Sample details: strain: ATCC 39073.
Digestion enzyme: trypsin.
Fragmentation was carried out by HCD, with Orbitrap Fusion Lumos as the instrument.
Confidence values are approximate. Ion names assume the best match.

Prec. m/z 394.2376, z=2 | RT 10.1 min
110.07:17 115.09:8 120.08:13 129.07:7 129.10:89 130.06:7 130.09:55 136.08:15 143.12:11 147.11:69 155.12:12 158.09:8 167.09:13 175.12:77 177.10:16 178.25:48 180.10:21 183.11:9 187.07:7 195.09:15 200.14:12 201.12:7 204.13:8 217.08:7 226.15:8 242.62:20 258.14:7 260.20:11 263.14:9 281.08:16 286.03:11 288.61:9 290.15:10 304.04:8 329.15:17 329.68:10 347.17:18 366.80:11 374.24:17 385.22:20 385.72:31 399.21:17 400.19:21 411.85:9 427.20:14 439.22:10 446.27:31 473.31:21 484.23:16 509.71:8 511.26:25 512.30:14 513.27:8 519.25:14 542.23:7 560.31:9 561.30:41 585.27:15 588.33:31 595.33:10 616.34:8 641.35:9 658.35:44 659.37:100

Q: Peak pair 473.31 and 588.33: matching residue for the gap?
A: gap=115.02; residue=aspartate (D); residue mass=115.03

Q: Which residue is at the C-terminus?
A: K = lysine.

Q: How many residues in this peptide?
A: 7 residues.

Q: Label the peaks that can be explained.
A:
- y6, 659.37
- y1-18, 129.10
- y1, 147.11
- y1-17, 130.09
- precursor-17^2+, 385.72
- y5, 588.33
- b5-17, 511.26
- int. ADVN, 400.19
- y4, 473.31
- y3, 374.24
- int. DVN, 329.15
- b2, 200.14
- y2, 260.20
- b6, 641.35
- b2-17, 183.11

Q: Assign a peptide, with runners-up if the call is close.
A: KADVNIK [very strong]

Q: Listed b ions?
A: b2 and b6.

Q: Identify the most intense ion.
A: The ion observed at m/z 659.37 is y6. It represents the last 6 residues (ADVNIK), charge 1+.

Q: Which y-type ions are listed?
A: y1, y2, y3, y4, y5 and y6.